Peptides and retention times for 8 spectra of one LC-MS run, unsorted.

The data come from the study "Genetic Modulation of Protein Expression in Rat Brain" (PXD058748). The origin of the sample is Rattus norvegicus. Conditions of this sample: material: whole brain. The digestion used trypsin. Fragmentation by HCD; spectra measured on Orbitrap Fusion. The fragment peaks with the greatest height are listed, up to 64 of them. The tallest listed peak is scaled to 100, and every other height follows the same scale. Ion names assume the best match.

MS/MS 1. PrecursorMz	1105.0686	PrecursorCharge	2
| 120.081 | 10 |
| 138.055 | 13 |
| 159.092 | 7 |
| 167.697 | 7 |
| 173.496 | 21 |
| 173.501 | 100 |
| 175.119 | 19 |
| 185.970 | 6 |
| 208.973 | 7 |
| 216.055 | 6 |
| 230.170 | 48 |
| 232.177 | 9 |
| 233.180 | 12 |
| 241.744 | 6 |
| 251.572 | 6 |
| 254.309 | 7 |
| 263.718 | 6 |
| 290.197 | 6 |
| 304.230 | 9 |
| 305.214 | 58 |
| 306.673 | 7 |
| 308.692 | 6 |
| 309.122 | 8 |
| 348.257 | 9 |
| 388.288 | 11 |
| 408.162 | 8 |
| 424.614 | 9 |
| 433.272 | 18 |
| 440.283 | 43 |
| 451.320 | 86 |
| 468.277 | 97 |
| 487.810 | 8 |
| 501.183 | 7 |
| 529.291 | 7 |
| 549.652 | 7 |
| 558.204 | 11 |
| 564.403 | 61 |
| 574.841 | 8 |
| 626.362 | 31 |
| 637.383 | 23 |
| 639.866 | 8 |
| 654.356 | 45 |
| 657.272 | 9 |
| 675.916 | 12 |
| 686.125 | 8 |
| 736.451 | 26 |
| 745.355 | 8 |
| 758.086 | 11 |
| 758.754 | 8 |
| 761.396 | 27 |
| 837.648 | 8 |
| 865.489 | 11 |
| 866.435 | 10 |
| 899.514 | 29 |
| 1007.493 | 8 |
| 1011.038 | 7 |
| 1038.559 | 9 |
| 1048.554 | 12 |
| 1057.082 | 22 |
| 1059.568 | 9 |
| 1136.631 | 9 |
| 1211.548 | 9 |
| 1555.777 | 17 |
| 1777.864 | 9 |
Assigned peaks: y1 at 451.320, y2 at 564.403, y4 at 736.451, y5 at 899.514, y11 at 1555.777, b1 at 468.277, b2 at 654.356, b4 at 866.435, b7 at 1211.548, a1 at 440.283, a2 at 626.362, PDDTE internal at 558.204, PDDTEV internal at 657.272, imm. W at 159.092, whole tag at 305.214
What it could be:
1. (+304.21)-YWPDDTEVYGDIK(+304.21): 99%
tR = 82.5 min

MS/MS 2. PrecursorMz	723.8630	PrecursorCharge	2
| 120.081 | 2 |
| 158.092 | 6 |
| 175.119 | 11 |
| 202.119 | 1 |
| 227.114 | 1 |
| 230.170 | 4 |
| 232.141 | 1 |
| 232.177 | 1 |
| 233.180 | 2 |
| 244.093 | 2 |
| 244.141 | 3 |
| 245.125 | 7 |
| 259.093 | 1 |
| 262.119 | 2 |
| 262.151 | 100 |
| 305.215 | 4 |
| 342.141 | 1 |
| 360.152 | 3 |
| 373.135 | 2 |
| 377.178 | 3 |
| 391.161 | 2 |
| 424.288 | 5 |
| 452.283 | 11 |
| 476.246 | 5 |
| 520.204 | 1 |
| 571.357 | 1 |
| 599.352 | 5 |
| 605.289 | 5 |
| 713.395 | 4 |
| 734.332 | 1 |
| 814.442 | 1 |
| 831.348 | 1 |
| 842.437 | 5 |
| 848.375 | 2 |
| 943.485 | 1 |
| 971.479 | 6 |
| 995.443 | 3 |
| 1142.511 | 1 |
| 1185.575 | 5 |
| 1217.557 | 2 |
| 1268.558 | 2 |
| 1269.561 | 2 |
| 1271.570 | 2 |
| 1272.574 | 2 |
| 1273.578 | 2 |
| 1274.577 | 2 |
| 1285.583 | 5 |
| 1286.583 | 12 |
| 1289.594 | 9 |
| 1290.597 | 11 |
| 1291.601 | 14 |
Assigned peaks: y1 at 175.119, y2 at 262.151, y3 at 377.178, y4 at 476.246, y5 at 605.289, y6 at 734.332, y7 at 848.375, y8 at 995.443, b1 at 452.283, b2 at 599.352, b3 at 713.395, b4 at 842.437, b5 at 971.479, b7 at 1185.575, y1-NH3 at 158.092, y2-H2O at 244.141, y2-NH3 at 245.125, y3-NH3 at 360.152, y7-NH3 at 831.348, a1 at 424.288, a2 at 571.357, a4 at 814.442, a5 at 943.485, NE internal at 244.093, EE internal at 259.093, FN internal at 262.119, NEE internal at 373.135, FNE internal at 391.161, FNEE internal at 520.204, imm. F at 120.081, whole tag at 305.215
What it could be:
1. (+304.21)-FFNEEVDSR: 99%
tR = 50.6 min

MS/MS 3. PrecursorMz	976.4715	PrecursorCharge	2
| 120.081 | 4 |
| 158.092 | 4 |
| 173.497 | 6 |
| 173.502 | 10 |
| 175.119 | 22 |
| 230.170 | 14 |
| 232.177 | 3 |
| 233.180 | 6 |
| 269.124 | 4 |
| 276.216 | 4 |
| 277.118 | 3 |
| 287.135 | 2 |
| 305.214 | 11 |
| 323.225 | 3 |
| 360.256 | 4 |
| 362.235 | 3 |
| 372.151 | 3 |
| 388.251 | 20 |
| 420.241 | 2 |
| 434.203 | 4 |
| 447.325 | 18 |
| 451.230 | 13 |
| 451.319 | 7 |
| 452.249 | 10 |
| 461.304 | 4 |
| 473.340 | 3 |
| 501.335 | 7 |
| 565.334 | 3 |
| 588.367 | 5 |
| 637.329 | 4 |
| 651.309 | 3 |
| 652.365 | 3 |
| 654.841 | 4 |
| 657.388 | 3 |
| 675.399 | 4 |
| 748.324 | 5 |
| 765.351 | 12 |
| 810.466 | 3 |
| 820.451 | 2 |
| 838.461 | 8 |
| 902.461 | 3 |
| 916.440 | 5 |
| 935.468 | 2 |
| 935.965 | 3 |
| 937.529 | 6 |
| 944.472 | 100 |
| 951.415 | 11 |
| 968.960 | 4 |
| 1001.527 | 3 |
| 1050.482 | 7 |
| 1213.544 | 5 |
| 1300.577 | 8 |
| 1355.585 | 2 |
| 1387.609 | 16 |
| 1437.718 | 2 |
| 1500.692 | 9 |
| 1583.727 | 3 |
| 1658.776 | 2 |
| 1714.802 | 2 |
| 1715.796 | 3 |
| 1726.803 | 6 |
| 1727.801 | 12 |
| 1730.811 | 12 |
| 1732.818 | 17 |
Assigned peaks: y1 at 175.119, y3 at 451.230, y5 at 651.309, y6 at 765.351, y8 at 951.415, y9 at 1050.482, y10 at 1213.544, y11 at 1300.577, y12 at 1387.609, y13 at 1500.692, b1 at 452.249, b2 at 565.334, b3 at 652.365, b5 at 902.461, b6 at 1001.527, y1-NH3 at 158.092, y2-NH3 at 287.135, y3-NH3 at 434.203, y6-NH3 at 748.324, b2-CH4SO at 501.335, b3-CH4SO at 588.367, b4-CH4SO at 675.399, b5-CH4SO at 838.461, b6-CH4SO at 937.529, b11-CH4SO at 1437.718, parent-CH4SO++ at 944.472, GENA internal at 372.151, imm. F at 120.081, whole tag at 305.214
What it could be:
1. (+304.21)-M(+15.99)ISSYVGENAEFER: 99%
tR = 54.7 min

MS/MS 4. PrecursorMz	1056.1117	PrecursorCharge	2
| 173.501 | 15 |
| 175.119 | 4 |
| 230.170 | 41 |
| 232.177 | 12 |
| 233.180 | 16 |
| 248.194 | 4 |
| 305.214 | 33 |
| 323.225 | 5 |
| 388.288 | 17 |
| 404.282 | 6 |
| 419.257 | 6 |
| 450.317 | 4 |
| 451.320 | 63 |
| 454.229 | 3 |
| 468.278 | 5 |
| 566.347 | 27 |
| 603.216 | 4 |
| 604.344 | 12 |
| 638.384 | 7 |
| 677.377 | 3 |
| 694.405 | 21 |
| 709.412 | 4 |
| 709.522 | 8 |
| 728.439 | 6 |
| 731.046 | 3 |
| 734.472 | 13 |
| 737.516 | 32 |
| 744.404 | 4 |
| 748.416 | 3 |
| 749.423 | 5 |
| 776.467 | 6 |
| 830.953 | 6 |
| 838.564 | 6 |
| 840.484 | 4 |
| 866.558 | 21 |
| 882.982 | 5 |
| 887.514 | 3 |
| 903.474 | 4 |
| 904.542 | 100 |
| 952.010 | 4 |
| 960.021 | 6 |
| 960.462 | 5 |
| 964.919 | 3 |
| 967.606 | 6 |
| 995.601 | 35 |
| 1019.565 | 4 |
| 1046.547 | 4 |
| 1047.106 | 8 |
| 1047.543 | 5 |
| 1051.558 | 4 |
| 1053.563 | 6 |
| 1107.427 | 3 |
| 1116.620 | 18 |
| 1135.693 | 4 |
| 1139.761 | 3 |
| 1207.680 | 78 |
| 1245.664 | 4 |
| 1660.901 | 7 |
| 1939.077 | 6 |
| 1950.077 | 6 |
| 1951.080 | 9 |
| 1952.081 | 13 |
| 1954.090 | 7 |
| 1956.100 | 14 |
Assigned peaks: y1 at 451.320, y2 at 566.347, y3 at 694.405, y5 at 904.542, y6 at 1019.565, y7 at 1116.620, y8 at 1245.664, b1 at 737.516, b2 at 866.558, b3 at 995.601, b5 at 1207.680, b5++ at 604.344, b7++ at 709.412, b9 at 1660.901, b9++ at 830.953, y3-NH3 at 677.377, y5-NH3 at 887.514, a1 at 709.522, a2 at 838.564, a3 at 967.606, parent-H2O++ at 1047.106, DPLQ internal at 454.229, whole tag at 305.214
What it could be:
1. (+304.21)-K(+304.21)EEPDPLQDK(+304.21): 99%
tR = 41.8 min

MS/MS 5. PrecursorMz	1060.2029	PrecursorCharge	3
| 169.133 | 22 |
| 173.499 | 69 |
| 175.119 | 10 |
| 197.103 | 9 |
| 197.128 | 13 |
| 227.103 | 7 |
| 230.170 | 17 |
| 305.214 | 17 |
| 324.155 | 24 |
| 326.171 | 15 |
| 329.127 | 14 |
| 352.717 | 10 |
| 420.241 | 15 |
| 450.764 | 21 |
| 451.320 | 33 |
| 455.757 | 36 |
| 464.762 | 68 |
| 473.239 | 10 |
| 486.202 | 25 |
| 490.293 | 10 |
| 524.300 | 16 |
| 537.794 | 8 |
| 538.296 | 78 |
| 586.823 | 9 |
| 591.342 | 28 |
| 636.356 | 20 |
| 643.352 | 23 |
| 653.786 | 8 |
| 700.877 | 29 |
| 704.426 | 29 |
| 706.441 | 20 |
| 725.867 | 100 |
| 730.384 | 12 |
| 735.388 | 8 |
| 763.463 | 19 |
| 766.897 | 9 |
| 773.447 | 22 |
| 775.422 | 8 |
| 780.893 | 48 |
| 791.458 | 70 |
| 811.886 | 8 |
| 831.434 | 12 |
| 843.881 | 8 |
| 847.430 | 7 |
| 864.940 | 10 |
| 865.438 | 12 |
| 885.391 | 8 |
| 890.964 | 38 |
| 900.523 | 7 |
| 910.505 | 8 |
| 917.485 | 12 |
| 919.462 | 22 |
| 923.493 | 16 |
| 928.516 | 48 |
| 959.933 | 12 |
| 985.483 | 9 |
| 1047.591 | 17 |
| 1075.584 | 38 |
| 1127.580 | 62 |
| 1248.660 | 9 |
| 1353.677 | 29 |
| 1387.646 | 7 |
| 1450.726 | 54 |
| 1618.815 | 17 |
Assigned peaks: y1 at 175.119, y6 at 643.352, y7 at 730.384, y8 at 831.434, y11 at 1127.580, y13 at 1353.677, y14 at 1450.726, y14++ at 725.867, y16 at 1618.815, b2 at 490.293, b3 at 591.342, b4 at 704.426, b5 at 791.458, b6 at 928.516, b6++ at 464.762, b7 at 1075.584, b7++ at 538.296, b8++ at 586.823, b9++ at 636.356, b10++ at 700.877, b11++ at 780.893, b13++ at 864.940, b5-H2O at 773.447, b6-H2O at 910.505, b6-H2O++ at 455.757, a5 at 763.463, a6 at 900.523, a7 at 1047.591, PV-CO internal at 169.133, PV internal at 197.128, PE internal at 227.103, PPE internal at 324.155, PVE internal at 326.171, C(+57.02)PA internal at 329.127, FPVE internal at 473.239, PVEC(+57.02) internal at 486.202, whole tag at 305.214, b13++ isotope at 865.438
What it could be:
1. (+304.21)-ANTLSHFPVEC(+57.02)PAPPEPAQTSPGVSQR: 99%
tR = 59.3 min

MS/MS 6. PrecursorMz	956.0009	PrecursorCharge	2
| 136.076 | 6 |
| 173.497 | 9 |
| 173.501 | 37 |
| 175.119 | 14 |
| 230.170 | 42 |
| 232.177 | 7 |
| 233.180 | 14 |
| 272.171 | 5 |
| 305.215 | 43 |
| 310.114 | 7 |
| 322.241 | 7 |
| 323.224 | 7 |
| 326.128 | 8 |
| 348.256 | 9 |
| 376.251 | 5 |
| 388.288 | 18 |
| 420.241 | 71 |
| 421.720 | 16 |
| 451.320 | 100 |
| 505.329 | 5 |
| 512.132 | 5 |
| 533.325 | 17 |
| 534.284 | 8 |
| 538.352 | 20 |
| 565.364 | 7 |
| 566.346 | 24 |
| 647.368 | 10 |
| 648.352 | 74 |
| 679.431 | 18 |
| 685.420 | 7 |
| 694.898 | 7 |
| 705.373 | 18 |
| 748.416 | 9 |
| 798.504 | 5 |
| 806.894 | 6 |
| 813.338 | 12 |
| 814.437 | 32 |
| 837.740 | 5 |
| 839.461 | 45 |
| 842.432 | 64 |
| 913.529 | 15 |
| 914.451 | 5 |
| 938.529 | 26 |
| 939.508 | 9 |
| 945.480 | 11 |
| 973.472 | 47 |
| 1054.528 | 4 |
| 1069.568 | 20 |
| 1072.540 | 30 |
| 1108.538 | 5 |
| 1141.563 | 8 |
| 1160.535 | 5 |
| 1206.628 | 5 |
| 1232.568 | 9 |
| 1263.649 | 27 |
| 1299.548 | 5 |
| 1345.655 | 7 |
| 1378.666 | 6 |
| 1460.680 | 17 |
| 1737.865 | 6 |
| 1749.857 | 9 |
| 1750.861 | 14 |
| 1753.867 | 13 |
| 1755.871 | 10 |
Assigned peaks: y1 at 451.320, y2 at 566.346, y3 at 679.431, y4 at 839.461, y5 at 938.529, y6 at 1069.568, y7 at 1206.628, y8 at 1263.649, y9 at 1378.666, b1 at 420.241, b2 at 533.325, b3 at 648.352, b4 at 705.373, b5 at 842.432, b5++ at 421.720, b6 at 973.472, b7 at 1072.540, b8 at 1232.568, b9 at 1345.655, b10 at 1460.680, b7-H2O at 1054.528, a2 at 505.329, a5 at 814.437, a6 at 945.480, DGH internal at 310.114, GHM internal at 326.128, whole tag at 305.215
What it could be:
1. (+304.21)-DIDGHMVC(+57.02)LDK(+304.21): 99%
tR = 54.6 min

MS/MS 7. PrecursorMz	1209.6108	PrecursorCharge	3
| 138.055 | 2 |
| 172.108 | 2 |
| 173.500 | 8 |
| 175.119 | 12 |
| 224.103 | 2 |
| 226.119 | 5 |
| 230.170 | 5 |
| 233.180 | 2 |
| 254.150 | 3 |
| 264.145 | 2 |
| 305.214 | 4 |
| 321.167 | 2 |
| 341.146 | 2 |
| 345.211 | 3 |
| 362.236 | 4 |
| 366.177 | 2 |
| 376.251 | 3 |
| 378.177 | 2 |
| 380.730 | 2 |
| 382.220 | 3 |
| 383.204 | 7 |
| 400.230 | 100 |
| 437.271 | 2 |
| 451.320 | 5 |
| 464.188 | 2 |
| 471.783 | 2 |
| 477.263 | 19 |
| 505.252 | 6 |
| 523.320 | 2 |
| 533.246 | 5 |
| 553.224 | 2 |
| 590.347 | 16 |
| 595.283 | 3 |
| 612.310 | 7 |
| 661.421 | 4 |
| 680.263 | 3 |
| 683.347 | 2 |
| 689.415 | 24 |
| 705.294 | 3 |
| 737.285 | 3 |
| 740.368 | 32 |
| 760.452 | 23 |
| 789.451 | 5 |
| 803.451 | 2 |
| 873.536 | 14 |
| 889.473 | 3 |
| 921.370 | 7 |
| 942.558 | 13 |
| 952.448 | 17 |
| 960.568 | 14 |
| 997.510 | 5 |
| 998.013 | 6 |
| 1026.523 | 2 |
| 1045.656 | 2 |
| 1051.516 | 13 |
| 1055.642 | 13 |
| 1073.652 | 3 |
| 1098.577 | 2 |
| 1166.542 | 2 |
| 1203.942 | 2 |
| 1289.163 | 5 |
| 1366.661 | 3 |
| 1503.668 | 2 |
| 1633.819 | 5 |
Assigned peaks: y1 at 175.119, y3 at 400.230, y5 at 612.310, y6 at 683.347, y7 at 740.368, y9 at 952.448, y10 at 1051.516, y11 at 1166.542, y13 at 1366.661, y16 at 1633.819, b1 at 362.236, b2 at 477.263, b3 at 590.347, b4 at 689.415, b5 at 760.452, b6 at 873.536, b7 at 960.568, b8 at 1073.652, b14++ at 803.451, b16++ at 889.473, b18++ at 997.510, y3-H2O at 382.220, y3-NH3 at 383.204, y5-NH3 at 595.283, b7-H2O at 942.558, b8-H2O at 1055.642, a4 at 661.421, a8 at 1045.656, parent-NH3+++ at 1203.942, PQ internal at 226.119, DPQ internal at 341.146, PGHGD internal at 464.188, PSGPGH internal at 533.246, PDGAPD internal at 553.224, whole tag at 305.214, b18++ isotope at 998.013
What it could be:
1. (+304.21)-GDLVALSLPSGPGHGDTDGPISLDVPDGAPDPQR: 99%
tR = 91.1 min

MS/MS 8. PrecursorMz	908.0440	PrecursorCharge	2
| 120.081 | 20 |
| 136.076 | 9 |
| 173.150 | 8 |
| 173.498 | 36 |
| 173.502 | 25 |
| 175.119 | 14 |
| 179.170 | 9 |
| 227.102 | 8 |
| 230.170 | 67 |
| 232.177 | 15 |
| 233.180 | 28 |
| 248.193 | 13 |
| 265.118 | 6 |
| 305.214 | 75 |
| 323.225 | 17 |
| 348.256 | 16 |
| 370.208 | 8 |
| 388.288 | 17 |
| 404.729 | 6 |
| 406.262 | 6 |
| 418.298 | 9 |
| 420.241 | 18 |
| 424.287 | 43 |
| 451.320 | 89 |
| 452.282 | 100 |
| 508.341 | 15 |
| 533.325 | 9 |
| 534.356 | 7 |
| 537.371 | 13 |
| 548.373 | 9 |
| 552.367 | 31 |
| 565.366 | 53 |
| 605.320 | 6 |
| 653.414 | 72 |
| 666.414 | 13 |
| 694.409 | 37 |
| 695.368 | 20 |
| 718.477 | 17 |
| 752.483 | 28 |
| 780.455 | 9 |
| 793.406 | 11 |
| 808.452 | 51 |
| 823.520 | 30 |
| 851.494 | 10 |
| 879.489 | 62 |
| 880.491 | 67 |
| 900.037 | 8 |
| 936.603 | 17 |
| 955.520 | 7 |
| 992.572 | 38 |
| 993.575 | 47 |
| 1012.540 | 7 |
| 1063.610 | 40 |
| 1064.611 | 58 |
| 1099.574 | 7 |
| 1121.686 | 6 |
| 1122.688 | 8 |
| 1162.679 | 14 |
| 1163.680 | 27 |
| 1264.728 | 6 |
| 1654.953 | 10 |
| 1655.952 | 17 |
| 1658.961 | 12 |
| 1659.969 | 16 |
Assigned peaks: y1 at 451.320, y2 at 552.367, y3 at 653.414, y4 at 752.483, y5 at 823.520, y6 at 936.603, y8 at 1121.686, b1 at 452.282, b2 at 565.366, b3 at 694.409, b4 at 808.452, b5 at 879.489, b6 at 992.572, b7 at 1063.610, b8 at 1162.679, y2-H2O at 534.356, a1 at 424.287, a2 at 537.371, a3 at 666.414, a4 at 780.455, a5 at 851.494, NALA internal at 370.208, imm. F at 120.081, whole tag at 305.214, b5 isotope at 880.491, b6 isotope at 993.575
What it could be:
1. (+304.21)-FLENALAVTTK(+304.21): 99%
Further peaks fit a co-eluting peptide: (+304.21)-DFQLFGSPLGK(+304.21) (2+), giving y2 at 508.341, b3 at 695.368, y4 at 718.477, b5 at 955.520, b6 at 1012.540, b7 at 1099.574, y8 at 1122.688
tR = 92.0 min